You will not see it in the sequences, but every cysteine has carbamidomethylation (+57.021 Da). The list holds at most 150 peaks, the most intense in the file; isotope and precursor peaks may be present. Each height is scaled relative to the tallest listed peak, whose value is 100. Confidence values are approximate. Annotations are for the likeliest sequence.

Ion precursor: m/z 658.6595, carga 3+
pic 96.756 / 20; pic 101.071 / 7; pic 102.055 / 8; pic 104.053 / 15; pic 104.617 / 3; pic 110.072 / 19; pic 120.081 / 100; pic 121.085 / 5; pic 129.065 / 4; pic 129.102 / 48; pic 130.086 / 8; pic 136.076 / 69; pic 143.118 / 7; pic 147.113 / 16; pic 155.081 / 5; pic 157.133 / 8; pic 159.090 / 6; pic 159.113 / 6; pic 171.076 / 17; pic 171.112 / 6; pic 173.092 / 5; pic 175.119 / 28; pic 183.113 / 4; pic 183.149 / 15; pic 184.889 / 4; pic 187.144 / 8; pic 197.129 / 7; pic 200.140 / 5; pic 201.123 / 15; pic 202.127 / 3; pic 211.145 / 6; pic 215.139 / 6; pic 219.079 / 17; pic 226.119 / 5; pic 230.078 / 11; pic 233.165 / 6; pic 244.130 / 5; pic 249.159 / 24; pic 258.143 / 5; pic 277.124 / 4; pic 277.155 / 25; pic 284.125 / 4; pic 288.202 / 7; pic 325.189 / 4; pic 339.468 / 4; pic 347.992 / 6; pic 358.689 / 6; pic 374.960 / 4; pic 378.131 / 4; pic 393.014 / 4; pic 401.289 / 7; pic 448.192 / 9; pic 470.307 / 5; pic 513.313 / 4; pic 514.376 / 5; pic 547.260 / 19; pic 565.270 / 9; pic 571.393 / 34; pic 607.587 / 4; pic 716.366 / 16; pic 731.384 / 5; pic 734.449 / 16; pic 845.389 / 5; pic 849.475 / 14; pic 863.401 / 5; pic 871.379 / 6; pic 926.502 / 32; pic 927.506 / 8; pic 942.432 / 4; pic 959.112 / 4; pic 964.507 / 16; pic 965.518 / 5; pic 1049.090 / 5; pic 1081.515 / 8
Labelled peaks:
* 175.12 = y1 +R
* 288.20 = y2 +I
* 401.29 = y3 +L
* 514.38 = y4 +I
* 571.39 = y5 +G
* 734.45 = y6 +Y
* 849.48 = y7 +D
* 964.51 = y8 +D
* 565.27 = b6
* 863.40 = b9 +PNS
* 448.19 = b5-H2O
* 547.26 = b6-H2O
* 845.39 = b9-H2O
* 102.06 = a1
* 173.09 = a2
* 101.07 = internal AG-CO
* 129.07 = internal AG
* 143.12 = internal GI-CO
* 171.11 = internal GI
* 197.13 = internal VP
* 378.13 = internal FDD
* 110.07 = imm(H)
* 120.08 = imm(F)
* 136.08 = imm(Y)
* 121.09 = imm(F) 13C
* 965.52 = y8 13C
Peptide: EAGAHVPNSFDDYGILIR 0.99
Monoisotopic mass: 1972.9643 Da | Precursor error: -3.9 ppm | Intensity explained: 48% | Cleavages seen: 10 of 17 | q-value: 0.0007 | From protein: ATP-citrate synthase (TRIADDRAFT_22398, B3RQH9) | Protein positions: 767-784 | Neutral mass: 1972.957 Da

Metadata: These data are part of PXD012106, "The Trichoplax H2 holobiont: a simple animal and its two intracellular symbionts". This one is from Trichoplax sp. H2. Recorded for this sample: material: whole animals. Digestion: trypsin. Instrument and fragmentation method: Q Exactive, HCD.